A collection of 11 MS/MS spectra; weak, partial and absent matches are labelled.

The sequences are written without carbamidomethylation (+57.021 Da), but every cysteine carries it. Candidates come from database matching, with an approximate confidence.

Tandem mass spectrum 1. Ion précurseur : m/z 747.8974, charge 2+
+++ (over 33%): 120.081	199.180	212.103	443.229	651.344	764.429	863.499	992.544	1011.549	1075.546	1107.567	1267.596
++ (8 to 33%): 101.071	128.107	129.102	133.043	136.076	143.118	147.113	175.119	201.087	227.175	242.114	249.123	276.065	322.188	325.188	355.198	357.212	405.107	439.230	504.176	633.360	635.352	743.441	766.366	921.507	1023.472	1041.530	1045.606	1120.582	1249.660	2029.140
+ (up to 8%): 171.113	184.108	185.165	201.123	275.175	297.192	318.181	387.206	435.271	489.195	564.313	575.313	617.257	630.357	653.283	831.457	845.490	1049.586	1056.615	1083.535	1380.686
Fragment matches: 175.12 [y1+], 322.19 [y2+], 435.27 [y3+], 564.31 [y4+], 651.34 [y5+], 764.43 [y6+], 863.50 [y7+], 992.54 [y8+], 1107.57 [y9+], 1267.60 [y10+], 1380.69 [y11+], 227.18 [b2+], 387.21 [b3+], 845.49 [y7-H2O+], 199.18 [a2+], 201.12 [internal LS], 276.07 [internal CD], 405.11 [internal CDE], 504.18 [internal CDEV], 120.08 [F immonium], 133.04 [C(cam) immonium]
Ranked matches:
1) ILCDEVLSEIFR isolated at M+1 | good, 90%
PTMs: only the fixed ones; Order not shown by the fragments: none

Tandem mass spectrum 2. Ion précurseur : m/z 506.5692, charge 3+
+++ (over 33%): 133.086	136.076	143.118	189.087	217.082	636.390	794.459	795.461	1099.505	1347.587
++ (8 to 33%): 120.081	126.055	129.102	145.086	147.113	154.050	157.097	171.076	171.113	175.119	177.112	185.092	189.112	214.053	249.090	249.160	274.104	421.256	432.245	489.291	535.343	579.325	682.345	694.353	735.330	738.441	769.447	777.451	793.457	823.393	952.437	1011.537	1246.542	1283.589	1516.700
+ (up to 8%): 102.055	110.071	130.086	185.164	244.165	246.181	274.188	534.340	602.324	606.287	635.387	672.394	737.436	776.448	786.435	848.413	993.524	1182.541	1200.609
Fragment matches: none
Ranked matches: no reliable match

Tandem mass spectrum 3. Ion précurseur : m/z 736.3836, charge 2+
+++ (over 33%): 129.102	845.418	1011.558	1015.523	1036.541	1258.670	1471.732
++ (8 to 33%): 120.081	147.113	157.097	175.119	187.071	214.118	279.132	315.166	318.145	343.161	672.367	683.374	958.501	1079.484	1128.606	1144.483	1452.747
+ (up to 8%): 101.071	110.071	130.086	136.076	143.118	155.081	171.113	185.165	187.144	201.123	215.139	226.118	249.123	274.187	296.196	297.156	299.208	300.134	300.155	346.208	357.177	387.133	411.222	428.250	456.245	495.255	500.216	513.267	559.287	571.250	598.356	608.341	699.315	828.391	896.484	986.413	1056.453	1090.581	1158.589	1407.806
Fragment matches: 147.11 [y1+], 346.21 [y3+], 845.42 [y7+], 958.50 [y8+], 1015.52 [y9+], 1128.61 [y10+], 157.10 [b2+], 214.12 [b3+], 343.16 [b4+], 456.25 [b5+], 513.27 [b6+], 130.09 [y1-NH3+], 828.39 [y7-NH3+], 495.26 [b6-H2O+], 608.34 [b7-H2O+], 129.10 [a2+], 315.17 [a4+], 428.25 [a5+], 300.16 [internal GEI], 357.18 [internal GEIG], 387.13 [internal PCE], 500.22 [internal LPCE], 571.25 [internal PCEIA], 699.32 [internal PCEIAQ], 101.07 [Q immonium]
Ranked matches:
1) GVGEIGLPCEIAQK isolated at M+1 | firm, 99%
PTMs: only the fixed ones; Order not shown by the fragments: G1-V2, P8-I11, A12-Q13

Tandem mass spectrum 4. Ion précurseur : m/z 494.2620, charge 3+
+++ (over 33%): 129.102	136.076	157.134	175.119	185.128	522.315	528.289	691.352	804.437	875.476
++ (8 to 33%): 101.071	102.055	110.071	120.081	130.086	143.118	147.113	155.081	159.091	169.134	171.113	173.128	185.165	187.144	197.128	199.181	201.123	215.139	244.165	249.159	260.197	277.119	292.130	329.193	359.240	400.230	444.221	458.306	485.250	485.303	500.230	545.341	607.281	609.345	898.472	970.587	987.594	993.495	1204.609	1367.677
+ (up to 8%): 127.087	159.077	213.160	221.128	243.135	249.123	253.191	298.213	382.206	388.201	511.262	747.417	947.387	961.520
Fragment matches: 175.12 [y1+], 522.32 [y4+], 609.35 [y5+], 898.47 [y8+], 171.11 [b2+], 143.12 [a2+], 110.07 [H immonium]
Ranked matches:
1) LGPVDTSTTSPIHR | fair, 80%

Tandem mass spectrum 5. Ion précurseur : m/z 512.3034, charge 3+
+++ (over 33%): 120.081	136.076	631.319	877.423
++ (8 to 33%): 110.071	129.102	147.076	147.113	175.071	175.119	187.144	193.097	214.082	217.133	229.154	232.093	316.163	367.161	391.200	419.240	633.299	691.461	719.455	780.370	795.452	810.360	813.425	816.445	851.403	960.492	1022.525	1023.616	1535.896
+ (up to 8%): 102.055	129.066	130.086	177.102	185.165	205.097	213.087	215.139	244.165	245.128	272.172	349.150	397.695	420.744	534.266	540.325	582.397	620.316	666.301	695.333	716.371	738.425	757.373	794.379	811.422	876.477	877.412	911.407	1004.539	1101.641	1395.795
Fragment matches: 147.11 [y1+], 816.45 [y8+], 582.40 [b5+], 719.46 [b6+], 1101.64 [b10+], 129.10 [y1-H2O+], 130.09 [y1-NH3+], 185.17 [a2+], 691.46 [a6+], 110.07 [H immonium]
Ranked matches:
1) VLK[+14.0157]QVHPDIGISSK | speculative, 35%

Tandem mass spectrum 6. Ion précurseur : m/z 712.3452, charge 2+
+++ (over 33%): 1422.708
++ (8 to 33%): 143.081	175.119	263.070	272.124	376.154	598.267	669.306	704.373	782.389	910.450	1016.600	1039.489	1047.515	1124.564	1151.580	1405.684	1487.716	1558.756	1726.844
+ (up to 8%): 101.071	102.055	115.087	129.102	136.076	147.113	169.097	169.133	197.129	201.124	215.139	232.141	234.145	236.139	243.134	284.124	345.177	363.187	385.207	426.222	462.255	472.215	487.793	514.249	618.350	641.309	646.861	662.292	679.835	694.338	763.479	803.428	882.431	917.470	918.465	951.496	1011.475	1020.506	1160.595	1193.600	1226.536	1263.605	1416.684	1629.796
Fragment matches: 175.12 [y1+], 426.22 [y3+], 598.27 [y5+], 669.31 [y6+], 782.39 [y7+], 910.45 [y8+], 1039.49 [y9+], 641.31 [y11++], 143.08 [b2+], 272.12 [b3+], 385.21 [b4+], 514.25 [b5+], 1263.61 [y11-H2O+], 115.09 [a2+], 101.07 [Q immonium], 102.06 [E immonium]
Ranked matches:
1) AAELEQLAGDNHR | good, 90%
PTMs: none; Order not shown by the fragments: G9-D10, N11-H12

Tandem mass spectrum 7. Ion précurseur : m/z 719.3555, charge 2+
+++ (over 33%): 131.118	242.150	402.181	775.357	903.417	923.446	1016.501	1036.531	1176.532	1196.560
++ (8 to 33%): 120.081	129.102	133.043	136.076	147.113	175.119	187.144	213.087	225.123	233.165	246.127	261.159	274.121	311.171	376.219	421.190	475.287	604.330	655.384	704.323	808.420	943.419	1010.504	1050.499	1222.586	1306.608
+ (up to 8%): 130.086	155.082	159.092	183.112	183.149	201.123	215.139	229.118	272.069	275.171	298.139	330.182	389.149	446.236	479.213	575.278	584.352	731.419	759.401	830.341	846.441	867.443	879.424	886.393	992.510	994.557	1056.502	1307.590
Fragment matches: 175.12 [y1+], 446.24 [y4+], 575.28 [y5+], 704.32 [y6+], 775.36 [y7+], 903.42 [y8+], 1016.50 [y9+], 1176.53 [y10+], 261.16 [b2+], 421.19 [b3+], 886.39 [y8-NH3+], 233.17 [a2+], 402.18 [internal CLQ], 120.08 [F immonium], 133.04 [C(cam) immonium]
Ranked matches:
1) FLCLQAEEAAER isolated at M+1 | tentative, 45%
2) FLCIQAEEAAER isolated at M+1 | tentative, 45%

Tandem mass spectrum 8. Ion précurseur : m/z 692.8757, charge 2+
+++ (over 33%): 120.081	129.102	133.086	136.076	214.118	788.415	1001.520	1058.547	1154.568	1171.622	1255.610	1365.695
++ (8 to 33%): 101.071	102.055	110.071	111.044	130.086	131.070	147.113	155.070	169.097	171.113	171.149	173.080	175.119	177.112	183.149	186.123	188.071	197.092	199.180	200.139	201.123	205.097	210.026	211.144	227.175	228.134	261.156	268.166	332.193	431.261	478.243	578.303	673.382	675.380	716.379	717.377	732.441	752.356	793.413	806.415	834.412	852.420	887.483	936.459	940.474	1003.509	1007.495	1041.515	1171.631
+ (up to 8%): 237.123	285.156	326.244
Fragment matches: 147.11 [y1+], 261.16 [y2+], 332.19 [y3+], 431.26 [y4+], 673.38 [y6+], 788.42 [y7+], 887.48 [y8+], 1001.52 [y9+], 1058.55 [y10+], 1171.63 [y11+], 214.12 [b2+], 129.10 [y1-H2O+], 130.09 [y1-NH3+], 1041.52 [y10-NH3+], 197.09 [b2-NH3+], 186.12 [a2+], 285.16 [internal NIG], 102.06 [E immonium]
Ranked matches:
1) VNIGNVDELVANK | firm, 99%
PTMs: none; Order not shown by the fragments: V1-N2, E8-L9

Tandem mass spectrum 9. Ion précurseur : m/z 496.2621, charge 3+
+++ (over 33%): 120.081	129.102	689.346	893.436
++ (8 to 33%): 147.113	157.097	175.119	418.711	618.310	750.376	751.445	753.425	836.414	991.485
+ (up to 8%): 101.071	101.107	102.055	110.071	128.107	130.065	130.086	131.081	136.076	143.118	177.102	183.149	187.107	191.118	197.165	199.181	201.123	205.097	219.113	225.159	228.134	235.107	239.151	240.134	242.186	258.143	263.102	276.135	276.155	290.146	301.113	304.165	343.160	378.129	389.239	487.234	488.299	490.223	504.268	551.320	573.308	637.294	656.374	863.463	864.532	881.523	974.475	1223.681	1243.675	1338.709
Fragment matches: 175.12 [y1+], 656.37 [y6+], 753.43 [y7+], 881.52 [y8+], 1223.68 [y11+], 1338.71 [y12+], 263.10 [b2+], 378.13 [b3+], 228.13 [y4-NH3++], 235.11 [a2+], 101.07 [Q immonium], 101.11 [K immonium], 120.08 [F immonium]
Ranked matches:
1) FDDVQKPPSLPSR isolated at M+1 | fair, 75%

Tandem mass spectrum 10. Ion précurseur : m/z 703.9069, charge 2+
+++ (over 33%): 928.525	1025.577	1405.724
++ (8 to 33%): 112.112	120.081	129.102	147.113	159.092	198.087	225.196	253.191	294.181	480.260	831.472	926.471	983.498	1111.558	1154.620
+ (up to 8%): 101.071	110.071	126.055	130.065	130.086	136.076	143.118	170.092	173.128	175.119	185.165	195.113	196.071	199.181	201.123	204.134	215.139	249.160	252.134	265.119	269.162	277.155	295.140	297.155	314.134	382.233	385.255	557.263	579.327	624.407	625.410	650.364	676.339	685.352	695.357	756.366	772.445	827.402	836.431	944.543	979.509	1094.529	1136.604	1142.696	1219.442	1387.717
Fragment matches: 175.12 [y1+], 385.26 [y3+], 831.47 [y7+], 928.53 [y8+], 1025.58 [y9+], 1154.62 [y10+], 253.19 [b2+], 382.23 [b3+], 1136.60 [y10-H2O+], 112.11 [a1+], 225.20 [a2+], 195.11 [internal PP], 136.08 [Y immonium]
Ranked matches:
1) [+26.0157]-ILEPPPSYVPIR | good, 85%
PTMs: an acetaldehyde adduct on the N-terminus; Protein match: Splicing factor 3B subunit 1 (LOC104224074, A0A1U7WH24); Order not shown by the fragments: I1-L2, P6-V9, P10-I11

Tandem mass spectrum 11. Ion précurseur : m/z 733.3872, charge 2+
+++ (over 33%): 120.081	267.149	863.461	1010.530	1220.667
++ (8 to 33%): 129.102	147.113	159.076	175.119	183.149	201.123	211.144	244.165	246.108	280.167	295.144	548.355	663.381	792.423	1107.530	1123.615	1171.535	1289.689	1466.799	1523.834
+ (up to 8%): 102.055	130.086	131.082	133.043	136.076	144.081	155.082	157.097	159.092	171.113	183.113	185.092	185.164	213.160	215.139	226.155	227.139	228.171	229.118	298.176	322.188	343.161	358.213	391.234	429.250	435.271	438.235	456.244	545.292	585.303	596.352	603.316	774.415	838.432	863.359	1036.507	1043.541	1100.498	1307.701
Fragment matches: 175.12 [y1+], 322.19 [y2+], 435.27 [y3+], 548.36 [y4+], 663.38 [y5+], 792.42 [y6+], 863.46 [y7+], 1010.53 [y8+], 1123.62 [y9+], 1220.67 [y10+], 1307.70 [y11+], 159.08 [b2+], 246.11 [b3+], 343.16 [b4+], 456.24 [b5+], 603.32 [b6+], 774.42 [y6-H2O+], 1289.69 [y11-H2O+], 438.24 [b5-H2O+], 585.30 [b6-H2O+], 131.08 [a2+], 157.10 [internal SP-CO], 183.15 [internal PL-CO], 185.09 [internal SP], 201.12 [internal DI-CO], 211.14 [internal PL], 229.12 [internal DI], 280.17 [internal SPL-H2O], 298.18 [internal SPL], 358.21 [internal PLF], 429.25 [internal PLFA], 102.06 [E immonium], 120.08 [F immonium]
Ranked matches:
1) TGSPLFAEDILFR | fair, 75%

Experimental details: The sample is from Nicotiana benthamiana. The digestion used trypsin. Fragment peaks have been charge-reduced to 1+ wherever their charge could be determined.